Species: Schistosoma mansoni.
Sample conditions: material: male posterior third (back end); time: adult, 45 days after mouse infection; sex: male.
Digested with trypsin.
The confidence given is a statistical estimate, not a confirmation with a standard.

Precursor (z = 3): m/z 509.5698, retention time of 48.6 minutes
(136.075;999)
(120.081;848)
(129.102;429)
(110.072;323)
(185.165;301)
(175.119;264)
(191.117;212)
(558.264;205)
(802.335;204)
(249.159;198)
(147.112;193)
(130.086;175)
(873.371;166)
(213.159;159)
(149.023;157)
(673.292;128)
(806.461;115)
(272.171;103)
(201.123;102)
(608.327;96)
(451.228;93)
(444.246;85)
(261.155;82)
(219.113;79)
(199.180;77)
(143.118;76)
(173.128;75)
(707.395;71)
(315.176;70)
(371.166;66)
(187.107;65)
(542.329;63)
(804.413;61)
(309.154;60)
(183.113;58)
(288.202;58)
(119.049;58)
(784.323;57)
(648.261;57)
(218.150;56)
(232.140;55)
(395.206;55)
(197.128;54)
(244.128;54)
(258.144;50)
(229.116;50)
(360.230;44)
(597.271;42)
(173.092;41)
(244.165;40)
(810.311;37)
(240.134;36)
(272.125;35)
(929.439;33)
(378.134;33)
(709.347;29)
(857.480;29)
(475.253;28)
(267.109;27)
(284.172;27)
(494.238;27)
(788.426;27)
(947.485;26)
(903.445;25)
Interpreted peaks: 110.072 Imm-H; 129.102 y1-H2O; 130.086 y1-NH3; 136.075 Imm-Y; 147.112 y1; 244.128 y2-NH3; 249.159 a2; 261.155 y2; 360.230 y3; 475.253 y4; 709.347 y6; 929.439 y8-CH4SO
First choice: YIQEHM(ox)AYDVNK
Confidence in the match: probable, 90%
Modifications: oxidation on M6
Monoisotopic mass: 1525.6871 Da
Precursor error: +0.3 ppm
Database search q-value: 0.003